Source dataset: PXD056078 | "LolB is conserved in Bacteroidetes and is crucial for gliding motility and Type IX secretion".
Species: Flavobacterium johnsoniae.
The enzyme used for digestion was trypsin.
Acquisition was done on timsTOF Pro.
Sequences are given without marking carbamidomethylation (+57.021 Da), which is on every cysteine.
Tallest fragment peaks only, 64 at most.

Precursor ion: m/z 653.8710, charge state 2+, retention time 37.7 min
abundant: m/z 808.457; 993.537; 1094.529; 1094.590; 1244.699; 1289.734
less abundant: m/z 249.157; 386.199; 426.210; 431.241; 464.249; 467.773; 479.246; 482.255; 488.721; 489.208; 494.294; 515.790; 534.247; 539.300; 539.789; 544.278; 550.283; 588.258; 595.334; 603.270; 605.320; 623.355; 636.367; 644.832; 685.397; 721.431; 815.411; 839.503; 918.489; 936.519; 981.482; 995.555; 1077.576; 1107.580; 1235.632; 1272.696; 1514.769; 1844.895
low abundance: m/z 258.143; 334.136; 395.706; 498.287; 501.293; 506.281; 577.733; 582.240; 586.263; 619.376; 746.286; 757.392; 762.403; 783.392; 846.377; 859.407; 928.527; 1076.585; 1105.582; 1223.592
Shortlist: {"VLTGQSVQSIFK": 0.99}
Mods: none
Elemental formula: C59H99N15O18
Calculated mass: 1305.7293 Da
Matched intensity: 35%
Cleavages seen: 7 of 11
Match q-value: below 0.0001
Interpreted peaks: 482.26 [b5-NH3+], 494.29 [y4+], 595.33 [y11-H2O++], 605.32 [y5-NH3+], 685.40 [b7+], 721.43 [y6+], 808.46 [y7+], 918.49 [y8-H2O+], 936.52 [y8+], 993.54 [y9+], 995.56 [b10-H2O+], 1076.59 [y10-H2O+], 1077.58 [y10-NH3+], 1094.59 [y10+]